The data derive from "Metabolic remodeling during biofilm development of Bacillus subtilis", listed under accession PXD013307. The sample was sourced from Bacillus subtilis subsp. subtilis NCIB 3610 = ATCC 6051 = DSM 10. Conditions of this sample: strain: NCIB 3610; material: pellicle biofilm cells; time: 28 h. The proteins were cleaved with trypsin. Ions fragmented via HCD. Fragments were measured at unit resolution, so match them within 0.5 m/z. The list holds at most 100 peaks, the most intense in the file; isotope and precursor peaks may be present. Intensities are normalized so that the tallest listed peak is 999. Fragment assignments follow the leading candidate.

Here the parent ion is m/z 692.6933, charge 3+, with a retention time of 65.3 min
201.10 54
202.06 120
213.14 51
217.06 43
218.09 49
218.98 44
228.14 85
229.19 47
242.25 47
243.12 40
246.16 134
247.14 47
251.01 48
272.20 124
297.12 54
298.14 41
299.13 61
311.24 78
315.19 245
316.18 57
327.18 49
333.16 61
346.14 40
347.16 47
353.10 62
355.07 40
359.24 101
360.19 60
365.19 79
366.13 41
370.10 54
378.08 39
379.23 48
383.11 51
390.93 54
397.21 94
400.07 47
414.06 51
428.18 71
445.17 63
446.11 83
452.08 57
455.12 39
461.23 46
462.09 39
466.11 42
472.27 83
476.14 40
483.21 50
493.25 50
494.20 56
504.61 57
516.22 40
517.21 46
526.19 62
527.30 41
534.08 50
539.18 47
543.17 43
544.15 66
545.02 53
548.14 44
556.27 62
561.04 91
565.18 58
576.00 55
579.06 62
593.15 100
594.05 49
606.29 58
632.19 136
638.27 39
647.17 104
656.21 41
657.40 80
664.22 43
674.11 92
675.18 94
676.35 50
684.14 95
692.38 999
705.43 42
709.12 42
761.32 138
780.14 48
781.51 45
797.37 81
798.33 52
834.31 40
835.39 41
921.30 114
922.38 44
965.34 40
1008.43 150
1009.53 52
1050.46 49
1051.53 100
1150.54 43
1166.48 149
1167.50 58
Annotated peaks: b2 202.06, y2-H2O 228.14, y2 246.16, b3-H2O 297.12, b3 315.19, y3 359.24, b4 428.18, y4 472.27, b5 556.27, y5 632.19, y6 761.32, b7 797.37, b7 iso1 798.33, y7 921.30, y7 iso1 922.38, y8 1008.43, y8 iso1 1009.53, y10 1166.48, y10 iso1 1167.50
Leading candidate: SNLLQQLISASC[Carbamidomethyl]EC[Carbamidomethyl]IIAR [0.99]
Modifications: carbamidomethylation on C12 and carbamidomethylation on C14; Elemental formula: C86H150N26O29S2; Precursor error: +3.7 ppm; Explained intensity: 26%; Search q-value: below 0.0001; Protein match: Uncharacterized N-acetyltransferase YitH (yitH, O06743); Position in protein: 167-184; Organism: Bacillus subtilis